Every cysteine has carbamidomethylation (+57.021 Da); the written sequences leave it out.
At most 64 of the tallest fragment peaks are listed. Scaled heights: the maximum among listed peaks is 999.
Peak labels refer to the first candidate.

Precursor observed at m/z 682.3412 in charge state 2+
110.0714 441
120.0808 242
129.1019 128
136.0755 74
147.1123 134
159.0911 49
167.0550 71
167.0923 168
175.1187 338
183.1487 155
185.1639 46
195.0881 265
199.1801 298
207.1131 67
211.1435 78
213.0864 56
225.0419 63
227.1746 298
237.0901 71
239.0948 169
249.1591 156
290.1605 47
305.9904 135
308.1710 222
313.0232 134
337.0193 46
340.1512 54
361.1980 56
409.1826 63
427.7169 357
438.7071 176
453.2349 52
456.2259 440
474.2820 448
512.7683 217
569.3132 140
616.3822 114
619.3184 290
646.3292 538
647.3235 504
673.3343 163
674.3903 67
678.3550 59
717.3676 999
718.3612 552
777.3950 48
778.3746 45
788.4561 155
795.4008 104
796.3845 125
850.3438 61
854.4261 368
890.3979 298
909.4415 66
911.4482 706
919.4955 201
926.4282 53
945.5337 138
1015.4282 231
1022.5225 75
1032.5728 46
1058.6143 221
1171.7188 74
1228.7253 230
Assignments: 175.1187 y1+ +R; 361.1980 y2+ +W; 474.2820 y3+ +L; 646.3292 y5+ +GD; 717.3676 y6+ +A; 854.4261 y7+ +H; 427.7169 y7++; 911.4482 y8+ +G; 456.2259 y8++; 512.7683 y9++ +L; 569.3132 y10++ +L; 340.1512 b3+ +[Gln->pyro-Glu]-QDL; 453.2349 b4+ +L; 890.3979 b9+; 673.3343 p-H2O++; 167.0923 int(GH-CO); 195.0881 int(GH); 199.1801 int(LL-CO); 227.1746 int(LL); 308.1710 int(LGH); 110.0714 imm H; 159.0911 imm W
Top hit: [Gln->pyro-Glu]-QDLLGHAGDLWR (prob. 0.99)
Mods: cyclisation to pyroglutamate on the N-terminus
Chemical formula: C61H90N18O18
Theoretical neutral mass: 1362.6680 Da
Precursor error: -0.1 ppm
Backbone bonds with an ion: 9 of 11
Taxon: Homo sapiens
Precursor neutral mass: 1362.668 Da
Order taken from the database: Q1-D2, G8-D9

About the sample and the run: The sample was prepared from Homo sapiens. The fragments were produced by HCD.